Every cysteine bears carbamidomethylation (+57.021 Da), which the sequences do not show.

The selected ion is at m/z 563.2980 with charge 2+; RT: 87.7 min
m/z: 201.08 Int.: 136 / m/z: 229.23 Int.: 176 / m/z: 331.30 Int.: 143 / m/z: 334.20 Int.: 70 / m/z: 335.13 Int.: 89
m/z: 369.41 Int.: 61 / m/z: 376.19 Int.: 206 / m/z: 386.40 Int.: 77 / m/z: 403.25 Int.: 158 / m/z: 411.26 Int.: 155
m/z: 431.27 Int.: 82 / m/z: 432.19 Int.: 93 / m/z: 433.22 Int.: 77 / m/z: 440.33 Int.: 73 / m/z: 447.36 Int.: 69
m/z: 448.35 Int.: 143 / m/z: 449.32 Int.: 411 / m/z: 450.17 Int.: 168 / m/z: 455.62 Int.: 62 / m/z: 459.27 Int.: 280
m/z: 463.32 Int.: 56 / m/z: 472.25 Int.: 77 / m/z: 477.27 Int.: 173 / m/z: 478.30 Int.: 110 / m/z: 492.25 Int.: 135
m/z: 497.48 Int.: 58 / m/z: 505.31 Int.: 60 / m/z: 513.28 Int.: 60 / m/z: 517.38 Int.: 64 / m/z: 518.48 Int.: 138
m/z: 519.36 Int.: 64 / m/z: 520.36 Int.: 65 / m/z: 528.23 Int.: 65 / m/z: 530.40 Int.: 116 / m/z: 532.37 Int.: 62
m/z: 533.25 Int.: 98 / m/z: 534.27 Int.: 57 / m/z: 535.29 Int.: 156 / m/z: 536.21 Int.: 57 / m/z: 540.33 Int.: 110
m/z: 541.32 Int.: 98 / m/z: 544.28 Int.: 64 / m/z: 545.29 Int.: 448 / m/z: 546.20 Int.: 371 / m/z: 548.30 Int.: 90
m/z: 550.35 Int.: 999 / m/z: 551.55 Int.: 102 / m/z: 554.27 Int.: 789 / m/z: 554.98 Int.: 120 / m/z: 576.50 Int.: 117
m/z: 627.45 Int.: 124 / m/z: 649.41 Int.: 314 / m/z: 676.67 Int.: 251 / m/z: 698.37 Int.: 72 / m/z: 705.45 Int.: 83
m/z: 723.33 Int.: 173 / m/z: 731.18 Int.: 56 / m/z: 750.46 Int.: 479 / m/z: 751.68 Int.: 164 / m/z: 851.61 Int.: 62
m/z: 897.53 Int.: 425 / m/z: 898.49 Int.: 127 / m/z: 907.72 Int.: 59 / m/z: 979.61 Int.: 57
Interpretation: DLFTVFQQK (99%)
PTMs: none
Chemical formula: C53H80N12O15
Intensity explained: 51%
Bond coverage: 7 of 8
From protein: Peptidase, M3 (Thimet oligopeptidase) family (MXAN_5836, Q1D050)
Taxon: Myxococcus xanthus
Order not shown by the fragments: D1-L2
Fragment ions:
m/z 403.25: y3
m/z 550.35: y4
m/z 649.41: y5
m/z 750.46: y6
m/z 897.53: y7
m/z 449.32: y7²⁺
m/z 229.23: b2
m/z 376.19: b3
m/z 477.27: b4
m/z 723.33: b6
m/z 851.61: b7
m/z 979.61: b8
m/z 532.37: y4-H2O
m/z 459.27: b4-H2O
m/z 705.45: b6-H2O
m/z 201.08: a2
m/z 548.30: a5
m/z 554.27: precursor-H2O²⁺
m/z 898.49: y7 iso1

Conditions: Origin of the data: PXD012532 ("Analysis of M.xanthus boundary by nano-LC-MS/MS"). Organism of origin: Myxococcus xanthus DK 1622. Conditions of this sample: strain: DK1622; material: colony cells from interaction zone; medium: CTT agar (1.5%); pairing: wild type with wild type (non-boundary); genotype: wild type. enzyme=trypsin. Mass spectrometer: LTQ Orbitrap Velos. Fragmentation method: CID. Low-resolution MS/MS; allow 0.5 m/z on fragment masses.